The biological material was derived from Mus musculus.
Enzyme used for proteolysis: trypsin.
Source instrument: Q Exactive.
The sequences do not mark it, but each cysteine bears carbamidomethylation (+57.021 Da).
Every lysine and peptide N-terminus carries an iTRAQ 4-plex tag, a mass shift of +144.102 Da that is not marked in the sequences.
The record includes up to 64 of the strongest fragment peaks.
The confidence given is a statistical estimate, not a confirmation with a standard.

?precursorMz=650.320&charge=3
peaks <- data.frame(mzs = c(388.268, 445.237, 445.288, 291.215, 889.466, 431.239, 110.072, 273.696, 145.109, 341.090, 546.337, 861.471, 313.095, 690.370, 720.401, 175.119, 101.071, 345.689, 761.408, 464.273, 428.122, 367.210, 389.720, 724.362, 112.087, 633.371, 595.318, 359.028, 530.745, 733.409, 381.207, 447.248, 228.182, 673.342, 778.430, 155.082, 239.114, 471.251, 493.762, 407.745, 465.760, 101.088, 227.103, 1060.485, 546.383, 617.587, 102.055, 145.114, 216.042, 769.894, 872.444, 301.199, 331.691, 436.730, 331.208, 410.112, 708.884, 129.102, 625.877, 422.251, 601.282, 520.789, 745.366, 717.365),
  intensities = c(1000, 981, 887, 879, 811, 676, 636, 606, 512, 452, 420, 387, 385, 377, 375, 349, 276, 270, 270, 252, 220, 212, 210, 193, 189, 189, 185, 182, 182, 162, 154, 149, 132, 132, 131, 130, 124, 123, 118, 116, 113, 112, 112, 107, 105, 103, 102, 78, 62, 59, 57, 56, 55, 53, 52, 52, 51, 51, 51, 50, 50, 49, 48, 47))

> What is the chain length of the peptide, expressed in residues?
14 residues in total.

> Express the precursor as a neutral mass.
Using (m/z − 1.00728) × 3, the mass is 1947.938 Da.

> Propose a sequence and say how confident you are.
YRPEAQPY[+79.9663]SSTGPK, 95%

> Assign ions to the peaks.
Q immonium at 101.07, E immonium at 102.06, R-NH3 immonium at 112.09, cleaved tag at 145.11, int GP at 155.08, Y(ph) immonium at 216.04, int PE at 227.10, y1 at 291.22, int PY[+79.9663]-CO at 313.10, int PY[+79.9663] at 341.09, b4++ at 345.69, b5++ at 381.21, y2 at 388.27, int PY[+79.9663]S-H2O at 410.11, int PY[+79.9663]S at 428.12, b6++ at 445.24, y3 at 445.29, b2-NH3 at 447.25, b2 at 464.27, b7++ at 493.76, y8++ at 530.75, y4 at 546.34, y5 at 633.37, b4-NH3 at 673.34, b4 at 690.37, y6 at 720.40, a5 at 733.41, b5 at 761.41, a6 at 861.47, b6-NH3 at 872.44, b6 at 889.47, y8 at 1060.49

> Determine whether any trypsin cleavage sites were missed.
No site was missed.

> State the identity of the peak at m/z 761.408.
m/z 761.408: b5, the first 5 residues (YRPEA), charge 1+.

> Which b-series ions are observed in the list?
b2, b4, b5, b6 and b7.

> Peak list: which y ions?
y1, y2, y3, y4, y5, y6 and y8.